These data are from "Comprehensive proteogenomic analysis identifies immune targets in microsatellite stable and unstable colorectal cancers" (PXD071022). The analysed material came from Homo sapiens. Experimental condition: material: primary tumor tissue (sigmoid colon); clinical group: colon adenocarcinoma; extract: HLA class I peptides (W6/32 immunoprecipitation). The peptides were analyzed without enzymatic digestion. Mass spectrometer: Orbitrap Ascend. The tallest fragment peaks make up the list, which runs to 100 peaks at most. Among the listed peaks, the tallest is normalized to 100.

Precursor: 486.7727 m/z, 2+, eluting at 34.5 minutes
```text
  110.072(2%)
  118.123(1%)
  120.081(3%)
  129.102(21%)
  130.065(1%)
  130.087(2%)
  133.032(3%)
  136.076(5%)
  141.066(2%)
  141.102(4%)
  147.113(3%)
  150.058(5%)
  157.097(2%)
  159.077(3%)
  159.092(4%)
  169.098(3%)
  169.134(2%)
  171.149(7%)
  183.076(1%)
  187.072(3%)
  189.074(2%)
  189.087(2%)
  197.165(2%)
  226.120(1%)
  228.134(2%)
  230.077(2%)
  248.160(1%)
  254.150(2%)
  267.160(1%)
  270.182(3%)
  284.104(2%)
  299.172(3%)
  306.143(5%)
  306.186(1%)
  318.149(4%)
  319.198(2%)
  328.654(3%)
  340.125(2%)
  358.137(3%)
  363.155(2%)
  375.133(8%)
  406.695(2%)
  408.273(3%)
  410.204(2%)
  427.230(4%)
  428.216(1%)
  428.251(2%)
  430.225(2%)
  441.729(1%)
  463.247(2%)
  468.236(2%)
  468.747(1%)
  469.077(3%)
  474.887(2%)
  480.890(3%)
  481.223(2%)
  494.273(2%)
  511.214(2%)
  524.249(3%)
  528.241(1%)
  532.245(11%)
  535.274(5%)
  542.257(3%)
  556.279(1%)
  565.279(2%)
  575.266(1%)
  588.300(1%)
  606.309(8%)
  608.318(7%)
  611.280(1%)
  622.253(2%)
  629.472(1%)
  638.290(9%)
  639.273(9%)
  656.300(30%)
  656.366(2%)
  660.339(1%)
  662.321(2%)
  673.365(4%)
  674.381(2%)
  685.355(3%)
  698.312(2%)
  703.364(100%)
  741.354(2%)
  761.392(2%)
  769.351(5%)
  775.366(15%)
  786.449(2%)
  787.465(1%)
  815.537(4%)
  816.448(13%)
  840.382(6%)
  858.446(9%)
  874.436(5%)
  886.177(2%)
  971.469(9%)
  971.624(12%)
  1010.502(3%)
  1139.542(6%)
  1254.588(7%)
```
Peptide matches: {"GVLPASEATK": 0.99}
Modifications: none | Formula: C42H73N11O15 | Calculated mass: 971.5288 Da | Precursor error: +2.1 ppm | Bond coverage: 7 of 9 | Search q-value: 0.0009 | Source protein: Scavenger receptor cysteine-rich type 1 protein M160 (CD163L1, Q9NR16) | Residues: 1444-1453 | Order not shown by the fragments: G1-V2, S6-E7
Ion assignments:
  129.102 a2
  130.087 y1-NH3
  147.113 y1
  157.097 b2
  248.160 y2
  270.182 b3
  319.198 y3
  535.274 y5
  588.300 y6-H2O
  606.309 y6
  685.355 y7-H2O
  703.364 y7
  816.448 y8
Probably co-isolated: GEIQNAKTL/2 at m/z 487.27, with b2 187.072, b4 428.216, b5 542.257, y6 674.381, y7 787.465